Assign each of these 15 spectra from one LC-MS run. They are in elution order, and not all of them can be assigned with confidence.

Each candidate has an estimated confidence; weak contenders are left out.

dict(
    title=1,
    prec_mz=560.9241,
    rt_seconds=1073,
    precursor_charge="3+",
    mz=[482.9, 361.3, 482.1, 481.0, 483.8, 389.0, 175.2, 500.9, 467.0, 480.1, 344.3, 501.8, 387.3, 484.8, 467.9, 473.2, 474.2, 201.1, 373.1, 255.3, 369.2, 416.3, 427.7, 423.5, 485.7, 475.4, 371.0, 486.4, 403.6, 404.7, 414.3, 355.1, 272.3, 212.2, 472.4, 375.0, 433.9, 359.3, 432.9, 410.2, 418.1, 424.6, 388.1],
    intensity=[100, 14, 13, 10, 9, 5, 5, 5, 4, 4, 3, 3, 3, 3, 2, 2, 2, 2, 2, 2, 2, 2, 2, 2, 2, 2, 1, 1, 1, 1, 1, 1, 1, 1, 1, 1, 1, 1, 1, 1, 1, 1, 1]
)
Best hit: none found

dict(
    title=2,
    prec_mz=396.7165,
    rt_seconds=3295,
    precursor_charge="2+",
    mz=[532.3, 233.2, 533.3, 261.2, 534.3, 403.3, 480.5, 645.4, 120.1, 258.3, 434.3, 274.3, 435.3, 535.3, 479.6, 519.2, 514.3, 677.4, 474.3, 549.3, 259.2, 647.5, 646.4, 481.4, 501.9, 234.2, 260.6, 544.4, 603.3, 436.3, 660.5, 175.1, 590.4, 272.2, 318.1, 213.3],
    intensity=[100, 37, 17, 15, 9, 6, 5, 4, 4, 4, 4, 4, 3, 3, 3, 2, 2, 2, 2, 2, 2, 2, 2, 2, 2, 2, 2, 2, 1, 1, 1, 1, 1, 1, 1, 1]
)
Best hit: no confident match

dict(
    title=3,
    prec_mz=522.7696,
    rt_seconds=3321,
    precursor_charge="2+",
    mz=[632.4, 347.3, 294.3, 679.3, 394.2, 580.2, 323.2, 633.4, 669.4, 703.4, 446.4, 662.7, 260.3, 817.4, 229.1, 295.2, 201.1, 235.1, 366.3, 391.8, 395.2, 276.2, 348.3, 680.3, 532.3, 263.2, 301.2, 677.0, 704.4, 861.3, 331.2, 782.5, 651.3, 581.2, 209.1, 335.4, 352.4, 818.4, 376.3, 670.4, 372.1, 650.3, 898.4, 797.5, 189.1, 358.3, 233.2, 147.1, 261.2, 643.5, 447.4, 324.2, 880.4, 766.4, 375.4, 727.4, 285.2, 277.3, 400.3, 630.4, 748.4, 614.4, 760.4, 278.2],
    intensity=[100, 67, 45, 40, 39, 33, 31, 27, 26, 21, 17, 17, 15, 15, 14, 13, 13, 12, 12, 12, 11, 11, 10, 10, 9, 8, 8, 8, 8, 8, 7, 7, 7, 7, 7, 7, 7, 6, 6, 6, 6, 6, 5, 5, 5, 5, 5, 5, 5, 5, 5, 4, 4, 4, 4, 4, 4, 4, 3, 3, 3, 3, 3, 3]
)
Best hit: DFIHHFTK
How sure: 0.85
Other possibilities: EPGGADAVSLK at M+1 (prob. 0.05)
Fragment matches for the leading candidate: 147.1 -> y(1); 235.1 -> a(2); 263.2 -> b(2); 335.4 -> y(5)++; 358.3 -> b(3)-H2O; 376.3 -> b(3); 391.8 -> y(6)++; 532.3 -> y(4); 632.4 -> b(5)-H2O; 633.4 -> b(5)-H2O iso1; 650.3 -> b(5); 651.3 -> y(5)-H2O; 669.4 -> y(5); 670.4 -> y(5) iso1; 782.5 -> y(6); 797.5 -> b(6); 880.4 -> b(7)-H2O; 898.4 -> b(7)

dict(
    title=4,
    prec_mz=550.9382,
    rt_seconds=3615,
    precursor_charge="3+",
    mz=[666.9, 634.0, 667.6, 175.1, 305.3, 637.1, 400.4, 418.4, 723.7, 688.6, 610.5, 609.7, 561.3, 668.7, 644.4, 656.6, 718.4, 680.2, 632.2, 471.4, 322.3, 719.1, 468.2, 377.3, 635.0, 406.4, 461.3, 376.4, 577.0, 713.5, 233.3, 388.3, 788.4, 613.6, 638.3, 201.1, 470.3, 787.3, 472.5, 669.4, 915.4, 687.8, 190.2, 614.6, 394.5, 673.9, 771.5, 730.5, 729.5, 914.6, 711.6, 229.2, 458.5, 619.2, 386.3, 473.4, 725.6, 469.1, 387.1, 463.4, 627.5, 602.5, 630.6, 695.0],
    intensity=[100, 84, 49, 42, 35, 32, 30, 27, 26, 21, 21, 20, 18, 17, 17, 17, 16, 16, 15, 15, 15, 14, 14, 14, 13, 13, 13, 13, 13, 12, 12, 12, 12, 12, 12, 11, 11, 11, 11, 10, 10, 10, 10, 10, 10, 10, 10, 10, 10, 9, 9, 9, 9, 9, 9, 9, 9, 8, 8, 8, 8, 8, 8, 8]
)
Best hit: no reliable match

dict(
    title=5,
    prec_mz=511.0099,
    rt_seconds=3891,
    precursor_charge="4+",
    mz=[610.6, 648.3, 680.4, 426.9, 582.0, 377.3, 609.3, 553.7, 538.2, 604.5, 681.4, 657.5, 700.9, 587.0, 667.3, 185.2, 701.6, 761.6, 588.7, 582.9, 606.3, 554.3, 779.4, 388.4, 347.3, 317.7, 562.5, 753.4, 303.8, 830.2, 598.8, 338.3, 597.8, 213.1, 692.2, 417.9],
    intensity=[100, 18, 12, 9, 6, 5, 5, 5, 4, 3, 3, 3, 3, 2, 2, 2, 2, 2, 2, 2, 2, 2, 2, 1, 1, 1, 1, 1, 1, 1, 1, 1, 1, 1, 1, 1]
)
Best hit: unassigned

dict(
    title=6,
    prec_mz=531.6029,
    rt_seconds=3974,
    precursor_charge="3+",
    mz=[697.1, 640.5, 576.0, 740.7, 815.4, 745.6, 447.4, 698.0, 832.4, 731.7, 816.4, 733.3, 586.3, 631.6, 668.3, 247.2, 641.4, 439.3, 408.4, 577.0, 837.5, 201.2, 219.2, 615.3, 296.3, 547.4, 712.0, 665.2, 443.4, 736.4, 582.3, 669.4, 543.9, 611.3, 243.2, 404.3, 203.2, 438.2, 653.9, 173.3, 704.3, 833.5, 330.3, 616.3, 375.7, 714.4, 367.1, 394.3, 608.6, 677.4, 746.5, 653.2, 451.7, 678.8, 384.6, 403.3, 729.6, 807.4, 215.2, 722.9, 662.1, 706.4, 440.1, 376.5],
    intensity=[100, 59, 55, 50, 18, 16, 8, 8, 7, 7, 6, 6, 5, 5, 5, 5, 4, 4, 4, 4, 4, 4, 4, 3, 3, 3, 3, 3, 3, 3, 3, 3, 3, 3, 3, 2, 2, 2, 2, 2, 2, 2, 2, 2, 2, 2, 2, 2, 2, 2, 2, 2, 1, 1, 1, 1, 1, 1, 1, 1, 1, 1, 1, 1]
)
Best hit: unassigned

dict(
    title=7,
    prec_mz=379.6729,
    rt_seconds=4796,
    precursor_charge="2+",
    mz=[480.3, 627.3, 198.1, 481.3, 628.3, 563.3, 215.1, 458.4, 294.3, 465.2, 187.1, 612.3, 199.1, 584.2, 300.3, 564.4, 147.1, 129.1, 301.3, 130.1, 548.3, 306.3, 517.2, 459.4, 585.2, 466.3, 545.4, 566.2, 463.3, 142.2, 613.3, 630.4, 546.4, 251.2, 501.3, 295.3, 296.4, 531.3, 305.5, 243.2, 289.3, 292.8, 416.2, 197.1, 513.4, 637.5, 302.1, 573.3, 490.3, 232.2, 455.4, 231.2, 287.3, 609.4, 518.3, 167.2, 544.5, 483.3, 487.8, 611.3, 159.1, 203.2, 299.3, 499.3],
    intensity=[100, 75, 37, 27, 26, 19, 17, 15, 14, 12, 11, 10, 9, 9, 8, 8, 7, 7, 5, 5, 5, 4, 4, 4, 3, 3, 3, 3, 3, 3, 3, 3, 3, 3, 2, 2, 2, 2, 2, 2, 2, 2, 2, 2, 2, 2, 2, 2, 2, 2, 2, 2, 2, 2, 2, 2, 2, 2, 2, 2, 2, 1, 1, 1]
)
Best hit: no peptide assigned

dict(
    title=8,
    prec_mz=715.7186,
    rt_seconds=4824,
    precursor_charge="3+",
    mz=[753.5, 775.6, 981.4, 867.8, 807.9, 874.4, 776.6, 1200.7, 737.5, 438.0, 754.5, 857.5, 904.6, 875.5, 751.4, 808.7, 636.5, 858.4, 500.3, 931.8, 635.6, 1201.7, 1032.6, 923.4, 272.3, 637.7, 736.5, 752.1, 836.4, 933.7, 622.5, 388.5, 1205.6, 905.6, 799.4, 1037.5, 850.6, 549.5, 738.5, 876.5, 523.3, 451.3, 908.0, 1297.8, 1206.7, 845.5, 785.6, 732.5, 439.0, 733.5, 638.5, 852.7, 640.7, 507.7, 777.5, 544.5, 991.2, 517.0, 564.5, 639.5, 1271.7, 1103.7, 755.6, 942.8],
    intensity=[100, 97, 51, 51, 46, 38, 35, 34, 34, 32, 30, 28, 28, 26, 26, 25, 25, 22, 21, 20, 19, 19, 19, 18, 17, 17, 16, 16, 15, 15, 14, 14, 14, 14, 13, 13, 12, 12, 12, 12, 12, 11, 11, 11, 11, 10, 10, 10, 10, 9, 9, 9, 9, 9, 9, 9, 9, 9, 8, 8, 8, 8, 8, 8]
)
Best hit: not identified

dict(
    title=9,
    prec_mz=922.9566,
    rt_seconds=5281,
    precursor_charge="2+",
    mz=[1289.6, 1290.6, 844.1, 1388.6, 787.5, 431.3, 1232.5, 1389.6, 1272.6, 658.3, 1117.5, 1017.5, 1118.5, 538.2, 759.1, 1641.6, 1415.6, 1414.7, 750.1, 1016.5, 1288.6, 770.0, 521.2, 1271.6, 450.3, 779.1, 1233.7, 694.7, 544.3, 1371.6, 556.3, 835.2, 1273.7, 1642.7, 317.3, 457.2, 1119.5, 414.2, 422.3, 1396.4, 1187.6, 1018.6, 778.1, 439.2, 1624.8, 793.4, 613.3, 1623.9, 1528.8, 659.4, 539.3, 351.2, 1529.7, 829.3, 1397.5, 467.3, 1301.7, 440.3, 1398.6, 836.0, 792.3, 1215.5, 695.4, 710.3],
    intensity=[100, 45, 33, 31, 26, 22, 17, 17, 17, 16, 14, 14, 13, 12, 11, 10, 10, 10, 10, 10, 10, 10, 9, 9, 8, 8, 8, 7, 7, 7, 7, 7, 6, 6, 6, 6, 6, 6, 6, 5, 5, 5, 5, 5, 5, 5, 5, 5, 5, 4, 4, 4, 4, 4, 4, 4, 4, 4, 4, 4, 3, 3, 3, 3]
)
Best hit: ASIGQVGNTDNENINLGK at M+1
How sure: 0.90
Other possibilities: -
Fragment matches: 317.3 -> y(3); 414.2 -> y(4)-NH3; 431.3 -> y(4); 439.2 -> b(5)-H2O; 457.2 -> b(5); 538.2 -> b(6)-H2O; 544.3 -> y(5); 556.3 -> b(6); 613.3 -> b(7); 658.3 -> y(6); 659.4 -> y(6) iso1; 710.3 -> b(8)-NH3; 787.5 -> y(7); 1016.5 -> y(9); 1117.5 -> y(10); 1271.6 -> y(12)-NH3; 1272.6 -> a(13); 1288.6 -> y(12); 1623.9 -> b(16)-NH3; 1624.8 -> b(16)-NH3 iso1

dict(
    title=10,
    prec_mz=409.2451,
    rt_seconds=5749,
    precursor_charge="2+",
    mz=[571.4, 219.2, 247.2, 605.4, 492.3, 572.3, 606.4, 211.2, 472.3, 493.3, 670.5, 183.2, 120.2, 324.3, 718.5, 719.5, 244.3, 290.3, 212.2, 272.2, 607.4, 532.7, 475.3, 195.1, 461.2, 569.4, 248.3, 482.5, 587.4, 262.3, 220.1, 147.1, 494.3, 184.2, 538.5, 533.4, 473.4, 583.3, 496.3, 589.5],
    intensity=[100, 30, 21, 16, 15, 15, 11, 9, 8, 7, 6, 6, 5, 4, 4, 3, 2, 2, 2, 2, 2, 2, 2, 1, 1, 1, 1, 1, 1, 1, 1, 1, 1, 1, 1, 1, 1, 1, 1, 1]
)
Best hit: VFPEVVK
How sure: 0.75
Other possibilities: -
Fragment matches: 120.2 -> imm(F); 219.2 -> a(2); 247.2 -> b(2); 571.4 -> y(5); 718.5 -> y(6)

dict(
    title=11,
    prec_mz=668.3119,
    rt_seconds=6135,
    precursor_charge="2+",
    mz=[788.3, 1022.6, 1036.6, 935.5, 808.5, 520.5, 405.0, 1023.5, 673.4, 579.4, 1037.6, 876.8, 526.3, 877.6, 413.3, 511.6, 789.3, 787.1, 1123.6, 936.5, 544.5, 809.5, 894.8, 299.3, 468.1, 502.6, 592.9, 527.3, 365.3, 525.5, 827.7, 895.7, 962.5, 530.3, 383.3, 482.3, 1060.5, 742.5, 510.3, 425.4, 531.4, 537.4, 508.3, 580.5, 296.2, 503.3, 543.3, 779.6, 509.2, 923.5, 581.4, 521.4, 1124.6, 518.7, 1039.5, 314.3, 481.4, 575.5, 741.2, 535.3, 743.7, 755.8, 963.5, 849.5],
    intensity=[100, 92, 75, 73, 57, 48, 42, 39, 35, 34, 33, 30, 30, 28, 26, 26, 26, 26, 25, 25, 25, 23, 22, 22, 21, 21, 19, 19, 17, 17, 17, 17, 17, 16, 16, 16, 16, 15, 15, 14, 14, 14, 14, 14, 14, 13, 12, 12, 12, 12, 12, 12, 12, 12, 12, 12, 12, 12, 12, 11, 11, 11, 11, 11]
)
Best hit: DPTSFDFLHEK
How sure: 0.95
Other possibilities: -
Fragment matches: 296.2 -> b(3)-H2O; 314.3 -> b(3); 383.3 -> b(4)-H2O; 413.3 -> y(3); 508.3 -> y(4)-H2O; 526.3 -> y(4); 530.3 -> b(5)-H2O; 673.4 -> y(5); 788.3 -> y(6); 789.3 -> y(6) iso1; 923.5 -> b(8); 935.5 -> y(7); 936.5 -> y(7) iso1; 1022.6 -> y(8); 1023.5 -> y(8) iso1; 1060.5 -> b(9); 1123.6 -> y(9); 1124.6 -> y(9) iso1

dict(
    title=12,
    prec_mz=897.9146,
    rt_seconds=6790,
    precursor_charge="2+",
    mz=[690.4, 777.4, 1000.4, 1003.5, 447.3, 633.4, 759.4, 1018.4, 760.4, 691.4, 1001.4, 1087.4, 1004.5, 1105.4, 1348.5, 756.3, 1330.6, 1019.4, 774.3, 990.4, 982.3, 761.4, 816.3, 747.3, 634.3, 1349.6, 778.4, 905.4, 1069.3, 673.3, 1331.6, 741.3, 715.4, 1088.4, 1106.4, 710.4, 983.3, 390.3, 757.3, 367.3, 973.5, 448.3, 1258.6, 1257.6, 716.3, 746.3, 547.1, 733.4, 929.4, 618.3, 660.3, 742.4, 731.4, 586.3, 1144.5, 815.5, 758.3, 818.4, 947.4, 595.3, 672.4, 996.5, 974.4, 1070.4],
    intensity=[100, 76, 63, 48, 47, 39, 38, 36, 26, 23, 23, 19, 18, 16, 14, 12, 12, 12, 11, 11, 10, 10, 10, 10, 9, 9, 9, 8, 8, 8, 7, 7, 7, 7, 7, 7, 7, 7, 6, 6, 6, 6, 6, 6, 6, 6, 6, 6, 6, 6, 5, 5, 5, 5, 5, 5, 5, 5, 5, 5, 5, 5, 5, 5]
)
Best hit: no confident match

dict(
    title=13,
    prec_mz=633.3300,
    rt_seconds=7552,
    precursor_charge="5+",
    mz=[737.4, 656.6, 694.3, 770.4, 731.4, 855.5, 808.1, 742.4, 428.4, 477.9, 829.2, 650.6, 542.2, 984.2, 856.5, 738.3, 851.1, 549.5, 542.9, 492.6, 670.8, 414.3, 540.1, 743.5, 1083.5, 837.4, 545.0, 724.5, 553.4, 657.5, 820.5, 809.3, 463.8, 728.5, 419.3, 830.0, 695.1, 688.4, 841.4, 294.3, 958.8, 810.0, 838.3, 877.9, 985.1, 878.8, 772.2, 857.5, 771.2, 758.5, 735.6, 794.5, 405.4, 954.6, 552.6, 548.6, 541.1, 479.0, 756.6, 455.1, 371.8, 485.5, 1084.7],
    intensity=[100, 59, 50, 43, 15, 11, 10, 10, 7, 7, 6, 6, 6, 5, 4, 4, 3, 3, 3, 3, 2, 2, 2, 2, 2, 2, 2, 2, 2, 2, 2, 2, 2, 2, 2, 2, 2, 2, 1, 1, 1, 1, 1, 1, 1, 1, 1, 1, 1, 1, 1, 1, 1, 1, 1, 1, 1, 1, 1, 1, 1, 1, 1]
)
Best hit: ERDLVEIVELPDHPWFVGVQFHPEFK
How sure: 0.90
Other possibilities: -
Fragment matches: 428.4 -> b(7)++; 477.9 -> b(8)++; 540.1 -> y(13)+++; 542.2 -> b(9)++; 656.6 -> y(16)+++; 694.3 -> y(17)+++; 731.4 -> y(18)-H2O+++ or y(18)-NH3+++; 737.4 -> y(18)+++; 742.4 -> b(6); 743.5 -> b(6) iso1; 770.4 -> y(19)+++; 808.1 -> y(20)+++; 837.4 -> b(7)-H2O; 838.3 -> b(7)-H2O iso1; 855.5 -> b(7); 856.5 -> b(7) iso1; 984.2 -> y(16)++; 1083.5 -> b(9); 1084.7 -> b(9) iso1

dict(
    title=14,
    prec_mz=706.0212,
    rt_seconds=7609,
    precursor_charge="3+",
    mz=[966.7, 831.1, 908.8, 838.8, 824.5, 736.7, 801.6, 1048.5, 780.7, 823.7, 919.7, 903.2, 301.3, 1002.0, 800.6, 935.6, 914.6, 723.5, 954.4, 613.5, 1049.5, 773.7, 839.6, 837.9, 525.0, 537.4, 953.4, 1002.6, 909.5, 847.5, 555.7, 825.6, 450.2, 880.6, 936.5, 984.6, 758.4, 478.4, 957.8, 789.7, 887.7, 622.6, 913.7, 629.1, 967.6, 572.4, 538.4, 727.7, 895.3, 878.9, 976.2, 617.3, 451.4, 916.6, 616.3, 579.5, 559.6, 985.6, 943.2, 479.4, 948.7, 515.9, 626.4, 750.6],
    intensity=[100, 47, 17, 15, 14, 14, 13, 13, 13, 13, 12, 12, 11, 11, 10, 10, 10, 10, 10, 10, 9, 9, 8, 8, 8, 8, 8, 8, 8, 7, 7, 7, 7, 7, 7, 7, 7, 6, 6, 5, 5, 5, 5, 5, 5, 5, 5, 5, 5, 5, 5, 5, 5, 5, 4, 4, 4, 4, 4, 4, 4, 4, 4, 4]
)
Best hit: unassigned

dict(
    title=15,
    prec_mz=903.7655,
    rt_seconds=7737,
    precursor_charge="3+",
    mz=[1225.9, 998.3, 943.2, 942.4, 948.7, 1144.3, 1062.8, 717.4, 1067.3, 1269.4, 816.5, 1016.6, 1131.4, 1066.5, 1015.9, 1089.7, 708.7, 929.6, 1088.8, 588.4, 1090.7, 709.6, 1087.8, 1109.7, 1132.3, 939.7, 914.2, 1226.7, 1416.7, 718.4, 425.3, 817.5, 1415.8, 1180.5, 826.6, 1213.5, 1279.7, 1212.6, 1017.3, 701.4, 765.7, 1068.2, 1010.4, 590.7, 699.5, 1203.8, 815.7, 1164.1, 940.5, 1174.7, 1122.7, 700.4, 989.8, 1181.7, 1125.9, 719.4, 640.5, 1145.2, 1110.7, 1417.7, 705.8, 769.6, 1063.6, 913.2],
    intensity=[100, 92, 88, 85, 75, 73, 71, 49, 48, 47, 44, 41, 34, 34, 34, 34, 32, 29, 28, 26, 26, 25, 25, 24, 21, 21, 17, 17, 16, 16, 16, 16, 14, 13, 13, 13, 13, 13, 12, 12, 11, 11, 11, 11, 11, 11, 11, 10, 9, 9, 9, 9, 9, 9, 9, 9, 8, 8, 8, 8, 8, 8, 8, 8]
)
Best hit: unknown

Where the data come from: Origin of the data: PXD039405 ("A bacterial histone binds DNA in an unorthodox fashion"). Sample details: organism: Bdellovibrio bacteriovorus; material: cells; extract: sucrose gradient top fraction (soluble cytosolic proteins); method: LTQ Orbitrap Velos, CID, 120 min stepped gradient. Proteins were subjected to digestion with trypsin. Fragmentation technique: CID. Fragment masses are of low resolution, good to about 0.5 m/z.